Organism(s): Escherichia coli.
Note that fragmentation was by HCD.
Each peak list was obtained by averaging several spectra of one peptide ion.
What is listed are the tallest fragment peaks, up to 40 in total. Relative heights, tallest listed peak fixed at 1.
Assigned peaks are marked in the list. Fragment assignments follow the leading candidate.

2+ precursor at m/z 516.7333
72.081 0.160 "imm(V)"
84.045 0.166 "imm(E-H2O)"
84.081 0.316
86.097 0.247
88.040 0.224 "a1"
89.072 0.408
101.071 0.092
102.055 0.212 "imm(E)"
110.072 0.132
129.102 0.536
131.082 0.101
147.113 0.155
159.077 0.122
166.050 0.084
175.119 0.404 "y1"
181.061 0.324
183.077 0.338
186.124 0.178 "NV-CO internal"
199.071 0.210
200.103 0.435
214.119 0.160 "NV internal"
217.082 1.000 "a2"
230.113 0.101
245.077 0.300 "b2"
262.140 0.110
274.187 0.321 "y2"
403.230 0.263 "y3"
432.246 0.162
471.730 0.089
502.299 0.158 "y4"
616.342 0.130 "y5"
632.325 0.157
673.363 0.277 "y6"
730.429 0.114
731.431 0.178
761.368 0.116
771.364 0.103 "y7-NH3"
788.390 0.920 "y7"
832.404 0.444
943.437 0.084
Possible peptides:
- DEN[+0.9840]GNVEVR - 99%
Formula: C40H65N13O19
Explained intensity: 50%
Backbone bonds with an ion: 7 of 8
From protein: CTP synthase (pyrG, P0A7E5)
Residues: 421-429
Protein's organism: Escherichia coli
Order not shown by the fragments: D1-E2